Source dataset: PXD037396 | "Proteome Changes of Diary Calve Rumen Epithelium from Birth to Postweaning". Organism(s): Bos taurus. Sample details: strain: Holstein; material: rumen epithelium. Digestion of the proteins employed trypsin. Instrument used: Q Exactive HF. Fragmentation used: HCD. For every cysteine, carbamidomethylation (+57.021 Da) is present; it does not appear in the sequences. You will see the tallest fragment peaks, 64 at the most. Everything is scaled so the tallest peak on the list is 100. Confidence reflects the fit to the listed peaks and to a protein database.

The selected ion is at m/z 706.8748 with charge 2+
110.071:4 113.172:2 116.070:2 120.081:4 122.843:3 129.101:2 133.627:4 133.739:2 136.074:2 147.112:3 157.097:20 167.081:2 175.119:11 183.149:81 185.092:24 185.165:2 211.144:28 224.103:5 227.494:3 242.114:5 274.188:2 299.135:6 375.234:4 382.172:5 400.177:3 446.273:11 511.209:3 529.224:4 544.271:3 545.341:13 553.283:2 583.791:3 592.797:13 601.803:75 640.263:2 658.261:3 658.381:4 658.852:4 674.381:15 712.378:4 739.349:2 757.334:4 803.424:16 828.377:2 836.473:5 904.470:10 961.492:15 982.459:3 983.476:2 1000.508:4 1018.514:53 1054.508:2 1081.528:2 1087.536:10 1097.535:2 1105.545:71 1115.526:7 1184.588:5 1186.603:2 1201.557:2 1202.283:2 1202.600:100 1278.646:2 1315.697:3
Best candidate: PLPSGGTEEVATVR (confidence 99%)
Chemical formula: C60H101N17O22
Calculated mass: 1411.7307 Da
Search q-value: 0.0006
Order taken from the database: P1-L2
Identified fragments:
157.097 → int. PS-28
167.081 → int. PS-18
175.119 → y1
183.149 → a2
185.092 → int. PS
211.144 → b2
224.103 → int. PSG-18
242.114 → int. PSG
274.188 → y2
299.135 → int. PSGG
375.234 → y3
446.273 → y4
529.224 → int. PSGGTE
544.271 → y11-18^2
545.341 → y5
553.283 → y11^2
592.797 → y12-18^2
601.803 → y12^2
674.381 → y6
803.424 → y7
904.470 → y8
961.492 → y9
1000.508 → y10-18
1018.514 → y10
1087.536 → y11-18
1105.545 → y11
1184.588 → y12-18
1202.600 → y12